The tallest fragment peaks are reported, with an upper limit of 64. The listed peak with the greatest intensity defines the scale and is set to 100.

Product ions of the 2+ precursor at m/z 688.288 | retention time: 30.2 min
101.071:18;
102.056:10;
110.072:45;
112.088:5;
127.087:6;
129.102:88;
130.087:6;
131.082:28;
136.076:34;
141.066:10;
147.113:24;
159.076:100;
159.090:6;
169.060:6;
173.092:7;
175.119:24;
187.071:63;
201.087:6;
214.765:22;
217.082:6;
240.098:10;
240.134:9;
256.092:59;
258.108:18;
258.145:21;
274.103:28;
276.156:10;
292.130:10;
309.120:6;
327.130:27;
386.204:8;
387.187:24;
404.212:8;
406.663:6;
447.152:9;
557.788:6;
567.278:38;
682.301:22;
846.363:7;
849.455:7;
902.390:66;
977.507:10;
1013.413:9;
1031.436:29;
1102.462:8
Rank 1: DASAEGYDYQEK, very strong
PTMs: none | Formula: C58H82N14O25 | Theoretical neutral mass: 1374.5576 Da | Cleavages seen: 9 of 11 | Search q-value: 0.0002 | Protein: SH3 domain-containing protein (DPMN_053026, A0A9D4CMY5) | Protein's organism: Dreissena polymorpha
Labelled peaks:
101.071:18 (imm Q);
102.056:10 (imm E);
110.072:45 (unassigned);
112.088:5 (unassigned);
127.087:6 (unassigned);
129.102:88 (y1-H2O);
130.087:6 (y1-NH3);
131.082:28 (unassigned);
136.076:34 (imm Y);
141.066:10 (unassigned);
147.113:24 (y1);
159.076:100 (a2);
159.090:6 (unassigned);
169.060:6 (b2-H2O);
173.092:7 (int AE-CO);
175.119:24 (unassigned);
187.071:63 (b2);
201.087:6 (int AE);
214.765:22 (unassigned);
217.082:6 (unassigned);
240.098:10 (int QE-H2O);
240.134:9 (unassigned);
256.092:59 (b3-H2O);
258.108:18 (int QE);
258.145:21 (y2-H2O);
274.103:28 (b3);
276.156:10 (y2);
292.130:10 (int YQ);
309.120:6 (unassigned);
327.130:27 (b4-H2O);
386.204:8 (y3-H2O);
387.187:24 (y3-NH3);
404.212:8 (y3);
406.663:6 (unassigned);
447.152:9 (unassigned);
557.788:6 (unassigned);
567.278:38 (y4);
682.301:22 (y5);
846.363:7 (unassigned);
849.455:7 (unassigned);
902.390:66 (y7);
977.507:10 (unassigned);
1013.413:9 (y8-H2O);
1031.436:29 (y8);
1102.462:8 (y9)

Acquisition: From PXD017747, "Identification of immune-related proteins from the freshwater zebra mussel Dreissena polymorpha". Species: Dreissena polymorpha. The protease here was trypsin. What were the spectra measured on? Q Exactive HF.